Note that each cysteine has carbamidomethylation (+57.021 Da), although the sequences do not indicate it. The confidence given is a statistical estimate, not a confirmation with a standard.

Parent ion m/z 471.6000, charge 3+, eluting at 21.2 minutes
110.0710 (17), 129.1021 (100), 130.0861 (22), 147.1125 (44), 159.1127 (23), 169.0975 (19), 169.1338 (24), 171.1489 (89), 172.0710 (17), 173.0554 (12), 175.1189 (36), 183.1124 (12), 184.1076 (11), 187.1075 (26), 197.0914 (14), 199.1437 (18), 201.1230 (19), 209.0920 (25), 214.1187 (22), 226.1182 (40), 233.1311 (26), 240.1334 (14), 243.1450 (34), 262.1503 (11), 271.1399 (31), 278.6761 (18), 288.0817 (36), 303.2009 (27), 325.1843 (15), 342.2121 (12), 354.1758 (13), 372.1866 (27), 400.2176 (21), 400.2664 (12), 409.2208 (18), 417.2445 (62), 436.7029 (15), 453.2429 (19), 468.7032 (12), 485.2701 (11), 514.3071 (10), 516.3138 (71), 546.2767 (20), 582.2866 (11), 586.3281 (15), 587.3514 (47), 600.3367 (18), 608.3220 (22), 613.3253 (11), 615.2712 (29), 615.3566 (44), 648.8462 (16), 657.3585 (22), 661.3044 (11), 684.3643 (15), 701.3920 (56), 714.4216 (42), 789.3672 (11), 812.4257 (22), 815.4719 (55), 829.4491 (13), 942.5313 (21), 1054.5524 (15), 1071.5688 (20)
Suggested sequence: VNKEIQNAVNGVK
Posterior probability: 99%
Lower-ranked matches: none
Mods: none
Intensity explained: 47%
Source protein: Clusterin (CLU, P10909)
Stretches of unproven order: G11-V12
What each peak is:
ion	m/z
y1-H2O	129.1021
y5	516.3138
y4	417.2445
y7	701.3920
y6	587.3514
y1	147.1125
int VNG	271.1399
y3	303.2009
int NKE	372.1866
y1-NH3	130.0861
b2	214.1187
y12++	657.3585
y8-NH3	812.4257
y4-NH3	400.2176
y9	942.5313
y10	1071.5688
b4-H2O	453.2429
y11++	600.3367
y12-NH3++	648.8462
b3-NH3	325.1843
y7-NH3	684.3643
y10-NH3	1054.5524
b2-NH3	197.0914
int NKE-H2O	354.1758
y8	829.4491
b3	342.2121
int NKEI	485.2701

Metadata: Species of origin: Homo sapiens. Experimental condition: material: urine; clinical group: healthy; extract: protein fraction (ultrafiltration retentate, digested); fraction: fraction 6; method: LC-MS/MS, Q Exactive. The data were collected using HCD fragmentation.